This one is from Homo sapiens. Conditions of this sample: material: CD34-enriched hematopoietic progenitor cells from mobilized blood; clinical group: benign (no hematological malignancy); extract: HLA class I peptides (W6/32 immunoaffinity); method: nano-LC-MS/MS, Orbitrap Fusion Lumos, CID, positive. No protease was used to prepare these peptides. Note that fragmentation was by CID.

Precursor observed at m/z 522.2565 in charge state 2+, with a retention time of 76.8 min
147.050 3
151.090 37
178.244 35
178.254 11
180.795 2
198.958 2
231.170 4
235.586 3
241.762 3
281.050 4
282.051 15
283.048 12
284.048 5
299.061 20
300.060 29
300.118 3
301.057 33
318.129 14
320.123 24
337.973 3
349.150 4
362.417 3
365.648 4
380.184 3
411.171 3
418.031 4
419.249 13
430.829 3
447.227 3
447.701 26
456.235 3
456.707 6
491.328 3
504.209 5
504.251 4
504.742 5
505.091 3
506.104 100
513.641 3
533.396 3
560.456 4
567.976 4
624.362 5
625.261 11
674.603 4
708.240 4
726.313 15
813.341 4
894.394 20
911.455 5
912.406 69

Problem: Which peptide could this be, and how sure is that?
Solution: FFDTNTSVL
Match confidence: 99%

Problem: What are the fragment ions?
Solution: 912.406 (b8) | 894.394 (b8-H2O) | 726.313 (b6) | 419.249 (y4) | 625.261 (b5) | 813.341 (b7) | 231.170 (y2)

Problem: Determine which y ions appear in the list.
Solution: y2 and y4.